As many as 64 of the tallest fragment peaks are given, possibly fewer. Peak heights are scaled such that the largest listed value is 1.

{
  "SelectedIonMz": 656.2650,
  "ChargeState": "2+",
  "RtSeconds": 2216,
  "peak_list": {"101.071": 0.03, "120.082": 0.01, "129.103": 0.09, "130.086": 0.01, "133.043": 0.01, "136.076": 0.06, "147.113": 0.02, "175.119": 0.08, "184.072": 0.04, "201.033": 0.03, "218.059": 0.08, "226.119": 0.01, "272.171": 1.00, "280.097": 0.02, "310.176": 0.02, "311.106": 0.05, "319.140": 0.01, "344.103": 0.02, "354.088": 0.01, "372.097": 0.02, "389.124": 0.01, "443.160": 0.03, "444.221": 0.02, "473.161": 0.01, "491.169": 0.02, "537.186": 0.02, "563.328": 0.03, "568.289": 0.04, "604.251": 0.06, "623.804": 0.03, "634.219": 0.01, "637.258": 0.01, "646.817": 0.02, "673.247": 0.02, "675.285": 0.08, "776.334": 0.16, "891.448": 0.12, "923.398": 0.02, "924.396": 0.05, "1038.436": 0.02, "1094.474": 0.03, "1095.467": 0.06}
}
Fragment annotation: imm(F) 120.082; imm(C(cam)) 133.043; y1 175.119; b2 218.059; y2 272.171; int GNF 319.140; b4-NH3 372.097; b4 389.124; y4 444.221; y5 604.251; y6 675.285; y7 776.334; y8 923.398; y10 1094.474
Proposed peptides:
* GC[Carbamidomethyl]GNFTAC[Carbamidomethyl]GDPR (firm)
Modified residues: carbamidomethylation on C2 and carbamidomethylation on C8
Mass error: +1.7 ppm
Cleavages seen: 8 of 11
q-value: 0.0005
Protein: GH07855p (anon-WO0140519.78, Q7K2U6)
Protein positions: 45-56
Species: Drosophila melanogaster
Residues the ladder does not order: G1-C2, G3-N4, G9-D10

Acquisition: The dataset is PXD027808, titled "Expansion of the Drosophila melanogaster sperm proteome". Biological source: Drosophila melanogaster. Conditions of this sample: strain: w1118; material: sperm from seminal vesicles; time: 7 days old; medium: cornmeal medium. Proteolysis: trypsin. Spectra from Q Exactive.